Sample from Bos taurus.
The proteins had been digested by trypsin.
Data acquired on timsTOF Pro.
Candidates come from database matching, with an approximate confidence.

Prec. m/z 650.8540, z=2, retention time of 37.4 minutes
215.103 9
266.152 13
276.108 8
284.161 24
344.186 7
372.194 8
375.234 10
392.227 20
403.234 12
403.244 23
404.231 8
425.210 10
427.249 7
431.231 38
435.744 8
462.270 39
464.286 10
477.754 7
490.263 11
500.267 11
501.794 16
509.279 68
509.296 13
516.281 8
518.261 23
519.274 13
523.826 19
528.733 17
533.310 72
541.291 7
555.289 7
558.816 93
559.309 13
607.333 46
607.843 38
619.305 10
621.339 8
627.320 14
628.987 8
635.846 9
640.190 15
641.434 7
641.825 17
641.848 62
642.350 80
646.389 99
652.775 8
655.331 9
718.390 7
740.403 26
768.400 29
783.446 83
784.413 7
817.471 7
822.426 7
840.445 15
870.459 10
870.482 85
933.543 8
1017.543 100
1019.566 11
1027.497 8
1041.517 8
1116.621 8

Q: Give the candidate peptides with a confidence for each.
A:
1. SPVFSHLASSLR [99%]

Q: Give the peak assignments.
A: 1017.54: y9, 646.39: y6, 558.82: y10^2, 870.48: y8, 783.45: y7, 642.35: precursor-17^2, 533.31: y5, 509.28: y9^2, 641.85: precursor-18^2, 607.33: y11^2, 462.27: y4, 431.23: b4, 768.40: b7, 284.16: b3, 518.26: b5, 392.23: y7^2, 266.15: b3-18, 403.23: a4, 490.26: a5, 500.27: y9-18^2, 375.23: y3, 655.33: b6, 435.74: y8^2, 516.28: y5-17, 1116.62: y10

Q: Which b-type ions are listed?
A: b3, b4, b5, b6 and b7.